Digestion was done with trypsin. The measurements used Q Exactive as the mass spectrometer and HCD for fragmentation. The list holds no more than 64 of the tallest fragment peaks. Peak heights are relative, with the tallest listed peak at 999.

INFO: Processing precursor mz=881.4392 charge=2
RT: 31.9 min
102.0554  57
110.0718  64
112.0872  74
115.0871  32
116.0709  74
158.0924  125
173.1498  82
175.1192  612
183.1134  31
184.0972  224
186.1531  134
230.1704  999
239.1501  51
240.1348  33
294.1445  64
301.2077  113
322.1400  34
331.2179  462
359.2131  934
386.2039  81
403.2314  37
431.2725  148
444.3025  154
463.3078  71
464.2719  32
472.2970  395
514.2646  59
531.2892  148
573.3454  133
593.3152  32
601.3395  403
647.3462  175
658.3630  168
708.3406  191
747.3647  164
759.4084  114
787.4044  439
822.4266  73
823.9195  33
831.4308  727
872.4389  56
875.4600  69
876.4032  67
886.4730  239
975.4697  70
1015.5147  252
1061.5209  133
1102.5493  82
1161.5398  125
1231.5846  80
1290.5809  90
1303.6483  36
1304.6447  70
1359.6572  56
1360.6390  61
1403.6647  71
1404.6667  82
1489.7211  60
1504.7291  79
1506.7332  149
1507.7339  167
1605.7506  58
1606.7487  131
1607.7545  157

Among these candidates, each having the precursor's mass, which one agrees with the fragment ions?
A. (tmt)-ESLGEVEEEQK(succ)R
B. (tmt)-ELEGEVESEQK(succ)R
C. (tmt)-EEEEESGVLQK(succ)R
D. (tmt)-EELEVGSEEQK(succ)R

Choice B, (tmt)-ELEGEVESEQK(succ)R. Match counts for b and y ions: 8 for A, 19 for B, 7 for C and 12 for D.

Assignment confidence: fairly high
Peak labels:
ion	m/z
y1	175.1192
y2	403.2314
y3	531.2892
y5	747.3647
y6	876.4032
y7	975.4697
y9	1161.5398
y10	1290.5809
y11	1403.6647
b1	359.2131
b2	472.2970
b3	601.3395
b4	658.3630
b5	787.4044
b6	886.4730
b7	1015.5147
b8	1102.5493
b9	1231.5846
b10	1359.6572
y1-17	158.0924
y2-17	386.2039
y3-17	514.2646
a1	331.2179
a2	444.3025
a3	573.3454
a5	759.4084
prec-18(2+)	872.4389
Imm-E	102.0554
Imm-R-17	112.0872
tag ion	230.1704
y11+i	1404.6667